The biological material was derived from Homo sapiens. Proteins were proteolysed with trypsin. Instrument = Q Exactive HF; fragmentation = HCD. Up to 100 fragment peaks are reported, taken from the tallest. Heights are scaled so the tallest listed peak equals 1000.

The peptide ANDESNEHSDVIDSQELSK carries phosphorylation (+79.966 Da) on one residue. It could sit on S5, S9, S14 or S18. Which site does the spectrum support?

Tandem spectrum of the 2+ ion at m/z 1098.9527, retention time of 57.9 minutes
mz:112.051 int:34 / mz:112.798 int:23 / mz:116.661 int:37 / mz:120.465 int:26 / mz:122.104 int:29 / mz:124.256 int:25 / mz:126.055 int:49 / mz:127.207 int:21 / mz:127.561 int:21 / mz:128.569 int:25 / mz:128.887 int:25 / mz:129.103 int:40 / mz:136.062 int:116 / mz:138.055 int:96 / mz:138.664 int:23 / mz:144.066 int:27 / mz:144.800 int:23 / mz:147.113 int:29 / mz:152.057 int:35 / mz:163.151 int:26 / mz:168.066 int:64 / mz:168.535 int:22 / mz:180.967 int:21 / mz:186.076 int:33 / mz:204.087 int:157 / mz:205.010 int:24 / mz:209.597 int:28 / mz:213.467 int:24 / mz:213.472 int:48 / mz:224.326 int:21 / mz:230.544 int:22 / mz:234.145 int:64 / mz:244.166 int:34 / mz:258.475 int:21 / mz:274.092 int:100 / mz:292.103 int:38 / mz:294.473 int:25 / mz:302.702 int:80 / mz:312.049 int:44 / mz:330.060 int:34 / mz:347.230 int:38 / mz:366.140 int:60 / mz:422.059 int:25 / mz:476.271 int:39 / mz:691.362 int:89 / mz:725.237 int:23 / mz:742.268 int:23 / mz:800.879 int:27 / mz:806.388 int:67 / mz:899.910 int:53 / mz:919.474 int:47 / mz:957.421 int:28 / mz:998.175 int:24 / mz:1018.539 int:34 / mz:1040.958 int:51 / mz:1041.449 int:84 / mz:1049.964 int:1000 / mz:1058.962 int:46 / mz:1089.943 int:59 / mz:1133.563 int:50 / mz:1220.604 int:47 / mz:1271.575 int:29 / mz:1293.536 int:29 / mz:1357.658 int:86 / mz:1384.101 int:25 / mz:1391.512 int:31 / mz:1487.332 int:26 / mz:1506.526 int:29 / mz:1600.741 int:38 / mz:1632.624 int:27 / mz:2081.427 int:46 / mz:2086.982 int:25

S5, not S9, is consistent with y11 at 1220.604, y12 at 1357.658 and y14 at 1600.741. S5, not S14, is consistent with y6 at 691.362, y7 at 806.388 and y12 at 1357.658. Supporting ion data: y6 at 691.362, y7 at 806.388 and y12 at 1357.658. Fit: S5, not S18. It is on S5, making the peptide ANDES(+79.97)NEHSDVIDSQELSK.

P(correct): 99%
Explained peaks: 1049.964 precursor-H3PO4^2; 691.362 y6; 1357.658 y12; 806.388 y7; 234.145 y2; 1089.943 precursor-H2O^2; 899.910 y16-H3PO4^2; 1133.563 y10; 919.474 y8; 1220.604 y11; 129.103 y1-H2O; 476.271 y4; 1600.741 y14; 347.230 y3; 1018.539 y9; 1391.512 b12; 1293.536 b12-H3PO4; 147.113 y1; 1506.526 b13; 957.421 y17-H3PO4^2; 800.879 y14^2; 742.268 b7-H3PO4